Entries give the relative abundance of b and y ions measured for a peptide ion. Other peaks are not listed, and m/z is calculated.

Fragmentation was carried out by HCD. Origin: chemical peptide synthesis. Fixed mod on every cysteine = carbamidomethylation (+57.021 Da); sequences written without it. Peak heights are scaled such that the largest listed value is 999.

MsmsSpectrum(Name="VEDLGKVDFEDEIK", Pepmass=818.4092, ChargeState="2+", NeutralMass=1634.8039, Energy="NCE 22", mass=np.array([147.113, 229.118, 260.197, 344.145, 389.239, 457.229, 504.266, 514.251, 590.298, 633.309, 642.346, 646.840, 688.814, 704.354, 741.414, 768.875, 780.377, 856.441, 895.404, 994.473, 1003.509, 1122.568, 1132.552, 1179.589, 1247.579, 1292.673, 1376.622, 1407.700, 1489.706]), i=np.array([310, 200, 420, 470, 190, 190, 120, 170, 80, 90, 170, 629, 180, 999, 360, 210, 270, 260, 480, 639, 50, 140, 190, 529, 240, 60, 440, 100, 260]), ion=["y1", "b2", "y2", "b3", "y3", "b4", "y4", "b5", "y10^2", "y5", "b6", "y11^2", "b12^2", "y12^2", "b7", "y13^2", "y6", "b8", "y7", "y8", "b9", "y9", "b10", "y10", "b11", "y11", "b12", "y12", "b13"])

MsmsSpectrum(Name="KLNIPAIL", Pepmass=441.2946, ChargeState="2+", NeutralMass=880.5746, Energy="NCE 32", mass=np.array([132.102, 245.186, 283.687, 356.229, 413.276, 469.313, 566.366, 637.403, 750.487]), i=np.array([589, 130, 40, 50, 40, 450, 20, 999, 220]), ion=["y1", "y2", "b5^2", "b3", "y4", "b4", "b5", "b6", "b7"])

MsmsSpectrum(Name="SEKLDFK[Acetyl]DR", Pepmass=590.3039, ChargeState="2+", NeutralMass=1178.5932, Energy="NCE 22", mass=np.array([175.119, 217.082, 290.146, 345.177, 458.261, 460.251, 482.267, 546.788, 573.288, 607.320, 720.356, 722.347, 835.431, 890.462, 963.526, 1005.489]), i=np.array([120, 80, 20, 110, 300, 50, 999, 90, 160, 270, 20, 529, 609, 20, 160, 130]), ion=["y1", "b2", "y2", "b3", "b4", "y3", "y7^2", "y8^2", "b5", "y4", "b6", "y5", "y6", "b7", "y7", "b8"])

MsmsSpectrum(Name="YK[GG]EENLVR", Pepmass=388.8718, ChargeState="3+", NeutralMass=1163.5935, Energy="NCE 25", mass=np.array([136.074, 175.119, 194.139, 203.608, 251.161, 268.129, 274.187, 332.650, 387.271, 389.672, 406.208, 501.314, 535.251, 630.357, 664.294, 759.400, 778.337]), i=np.array([400, 330, 70, 20, 10, 30, 999, 20, 500, 30, 80, 260, 100, 80, 110, 120, 180]), ion=["immonium Y", "y1", "y3^2", "b2^2", "y4^2", "b3^2", "y2", "b4^2", "y3", "b5^2", "b2", "y4", "b3", "y5", "b4", "y6", "b5"])